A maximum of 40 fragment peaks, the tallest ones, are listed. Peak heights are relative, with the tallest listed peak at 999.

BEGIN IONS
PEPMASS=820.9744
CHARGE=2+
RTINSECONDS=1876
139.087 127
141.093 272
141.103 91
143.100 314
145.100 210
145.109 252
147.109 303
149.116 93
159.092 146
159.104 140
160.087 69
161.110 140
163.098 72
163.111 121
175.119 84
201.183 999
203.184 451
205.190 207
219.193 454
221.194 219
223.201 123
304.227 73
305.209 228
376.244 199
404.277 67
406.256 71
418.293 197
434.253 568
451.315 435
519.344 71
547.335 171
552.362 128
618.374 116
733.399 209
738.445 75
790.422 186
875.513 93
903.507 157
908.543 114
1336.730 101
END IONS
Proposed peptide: [+304.2054]-EIADGLWTK[+304.2054], probability 99%
Chemical formula: C61[13C]14H121N17[15N]2O21; Theoretical neutral mass: 1639.9395 Da; Share of listed intensity explained: 34%; From protein: Acetyl-coenzyme A carboxylase carboxyl transferase subunit beta (accD, B0JI13); Residues: 24-32; Species: Microcystis aeruginosa; Stretches of unproven order: none
Annotated peaks: 159.092: immonium W; 305.209: cleaved tag; 406.256: a1; 434.253: b1; 451.315: y1; 519.344: a2; 547.335: b2; 552.362: y2; 618.374: b3; 733.399: b4; 738.445: y3; 790.422: b5; 875.513: a6; 903.507: b6; 908.543: y5

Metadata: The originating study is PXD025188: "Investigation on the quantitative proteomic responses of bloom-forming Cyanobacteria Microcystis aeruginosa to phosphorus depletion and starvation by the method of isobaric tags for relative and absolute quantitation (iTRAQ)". Sample from Microcystis aeruginosa. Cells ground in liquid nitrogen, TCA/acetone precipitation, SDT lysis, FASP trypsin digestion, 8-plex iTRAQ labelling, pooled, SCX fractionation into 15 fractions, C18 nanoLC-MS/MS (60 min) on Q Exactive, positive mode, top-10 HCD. Sample conditions: strain: FACHB-905; material: cells; medium: BG-11 with varied phosphorus; time: 7 days; mixed conditions: phosphorus 5.4 mg/L (2 replicates), 0.054 mg/L (3 replicates), 0 mg/L (3 replicates); fraction: SCX fraction 7. Proteins were digested with trypsin. Recorded with HCD fragmentation (instrument: Q Exactive HF).